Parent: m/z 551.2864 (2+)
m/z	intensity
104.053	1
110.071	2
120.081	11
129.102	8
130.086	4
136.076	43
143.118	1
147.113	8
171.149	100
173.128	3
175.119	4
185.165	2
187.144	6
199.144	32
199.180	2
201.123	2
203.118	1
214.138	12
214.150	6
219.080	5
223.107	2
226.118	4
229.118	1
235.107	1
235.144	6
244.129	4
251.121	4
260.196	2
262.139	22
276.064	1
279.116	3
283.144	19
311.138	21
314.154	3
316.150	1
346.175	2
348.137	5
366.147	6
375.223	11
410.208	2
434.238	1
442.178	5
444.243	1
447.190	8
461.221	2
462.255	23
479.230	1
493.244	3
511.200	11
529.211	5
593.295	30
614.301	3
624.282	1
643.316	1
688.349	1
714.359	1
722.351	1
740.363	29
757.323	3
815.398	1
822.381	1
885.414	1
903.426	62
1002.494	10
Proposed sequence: VVYFMSIDK, 99%
Modifications: none
Share of listed intensity explained: 85%
Bond coverage: 8 of 8
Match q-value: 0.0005
Fragment matches: imm(M) (104.053) | imm(F) (120.081) | y(1)-H2O (129.102) | y(1)-NH3 (130.086) | imm(Y) (136.076) | y(1) (147.113) | a(2) (171.149) | int(SI-CO) (173.128) | b(2) (199.144) | int(SI) (201.123) | int(MS) (219.080) | int(ID) (229.118) | y(2)-H2O (244.129) | int(FM-CO) (251.121) | y(2) (262.139) | int(FM) (279.116) | int(YF-CO) (283.144) | int(YF) (311.138) | int(SID) (316.150) | int(FMS-H2O) (348.137) | int(FMS) (366.147) | y(3) (375.223) | int(VYF) (410.208) | int(YFM) (442.178) | y(4)-H2O (444.243) | int(MSID) (447.190) | y(4) (462.255) | int(FMSI) (479.230) | int(YFMS) (529.211) | y(5) (593.295) | y(6)-H2O (722.351) | y(6) (740.363) | y(7)-H2O (885.414) | y(7) (903.426) | y(8) (1002.494)

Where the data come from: Conditions of this sample: organism: microbial mat metagenome (Epsilon- and Gammaproteobacteria); material: filamentous microbial biofilm; setting: shallow-water marine gas vent, about 3 m depth; extract: total protein, Laemmli buffer and urea, in-gel trypsin digest; method: label-free nanoLC-MS/MS, C18, Q Exactive HF, data-dependent acquisition. Enzyme: trypsin.